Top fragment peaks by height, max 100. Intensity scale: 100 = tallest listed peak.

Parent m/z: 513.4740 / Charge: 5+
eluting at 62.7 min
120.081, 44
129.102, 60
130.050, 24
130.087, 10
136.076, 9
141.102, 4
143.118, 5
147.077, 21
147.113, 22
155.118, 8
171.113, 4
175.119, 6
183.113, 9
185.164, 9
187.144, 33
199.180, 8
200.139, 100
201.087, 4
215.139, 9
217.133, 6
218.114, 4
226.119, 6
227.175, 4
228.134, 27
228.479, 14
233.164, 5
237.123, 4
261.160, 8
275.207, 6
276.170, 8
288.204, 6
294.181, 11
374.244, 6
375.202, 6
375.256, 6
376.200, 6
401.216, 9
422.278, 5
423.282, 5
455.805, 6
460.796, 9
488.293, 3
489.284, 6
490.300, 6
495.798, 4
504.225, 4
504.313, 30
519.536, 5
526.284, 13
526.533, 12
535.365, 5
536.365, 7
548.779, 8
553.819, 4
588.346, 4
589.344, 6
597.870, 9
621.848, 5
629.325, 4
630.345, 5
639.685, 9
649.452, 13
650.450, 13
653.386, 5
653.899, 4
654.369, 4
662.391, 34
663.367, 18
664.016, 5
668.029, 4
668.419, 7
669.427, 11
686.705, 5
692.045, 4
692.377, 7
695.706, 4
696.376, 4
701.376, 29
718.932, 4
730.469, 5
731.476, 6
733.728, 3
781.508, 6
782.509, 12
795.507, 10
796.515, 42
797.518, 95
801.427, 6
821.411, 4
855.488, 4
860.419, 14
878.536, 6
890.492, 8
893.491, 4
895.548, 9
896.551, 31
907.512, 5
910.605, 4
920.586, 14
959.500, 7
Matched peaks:
147.077	y1
218.114	y2
860.419	b7
959.500	b8
548.779	b9^2+
890.492	b15^2+
639.685	b16^3+
663.367	b17^3+
701.376	b18^3+
733.728	b19^3+
130.050	y1-NH3
201.087	y2-NH3
237.123	a2
120.081	F immonium
136.076	Y immonium
Rank 1: TYRPLNDVHIKDITIHANPFAQ
Chance of being right: 0.90
Competing matches: none close
Modified residues: none
Precursor error: -0.3 ppm
Cleavages seen: 10 of 21
From protein: Peptidyl-prolyl cis-trans isomerase-like 3 (PPIL3, Q9H2H8)
Residues: 140-161

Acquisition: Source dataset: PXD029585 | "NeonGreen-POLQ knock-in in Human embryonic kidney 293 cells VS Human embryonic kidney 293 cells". Organism: Homo sapiens. Sample conditions: strain: HEK-293T; material: nuclear extract; extract: mNeonGreen-Trap immunoprecipitation. Digestion of the proteins employed trypsin. Spectra were recorded on Orbitrap Exploris 480 using HCD fragmentation.